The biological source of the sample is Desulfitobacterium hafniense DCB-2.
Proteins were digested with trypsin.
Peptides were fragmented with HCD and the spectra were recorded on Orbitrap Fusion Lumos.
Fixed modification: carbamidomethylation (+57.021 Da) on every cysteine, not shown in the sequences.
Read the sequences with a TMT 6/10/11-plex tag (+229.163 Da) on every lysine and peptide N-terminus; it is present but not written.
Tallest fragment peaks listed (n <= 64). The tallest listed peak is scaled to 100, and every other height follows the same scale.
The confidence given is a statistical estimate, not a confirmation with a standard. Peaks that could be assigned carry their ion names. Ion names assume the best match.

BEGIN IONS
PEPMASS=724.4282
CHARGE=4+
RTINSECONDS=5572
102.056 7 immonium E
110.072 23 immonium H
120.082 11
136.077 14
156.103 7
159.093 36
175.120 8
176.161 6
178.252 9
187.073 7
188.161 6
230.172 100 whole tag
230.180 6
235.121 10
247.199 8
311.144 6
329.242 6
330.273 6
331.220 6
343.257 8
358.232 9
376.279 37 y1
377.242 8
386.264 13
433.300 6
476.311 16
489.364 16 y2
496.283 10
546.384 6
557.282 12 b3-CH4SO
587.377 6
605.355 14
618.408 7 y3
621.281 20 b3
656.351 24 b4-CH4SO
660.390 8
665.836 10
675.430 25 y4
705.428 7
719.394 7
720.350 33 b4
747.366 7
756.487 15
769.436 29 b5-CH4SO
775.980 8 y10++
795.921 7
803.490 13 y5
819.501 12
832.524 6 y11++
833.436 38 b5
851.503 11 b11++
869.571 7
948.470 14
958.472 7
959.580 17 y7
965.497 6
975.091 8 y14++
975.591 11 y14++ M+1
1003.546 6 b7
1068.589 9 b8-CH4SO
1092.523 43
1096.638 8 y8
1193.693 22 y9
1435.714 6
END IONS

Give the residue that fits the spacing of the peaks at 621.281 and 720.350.
The spacing of 99.069 matches valine (V), whose residue mass is 99.068.

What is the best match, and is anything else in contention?
* M[Oxidation]DEVLIGEVIKPHGVQGEIK (confidence 99%)

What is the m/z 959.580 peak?
m/z 959.580 is assigned as y7, that is, the last 7 residues (GVQGEIK), charge 1+.

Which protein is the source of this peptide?
Ribosome maturation factor RimM (rimM, Q24UA8), residues 1 to 20.

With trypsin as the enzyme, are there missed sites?
There are none.

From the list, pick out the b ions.
b3, b4, b5, b7 and b11.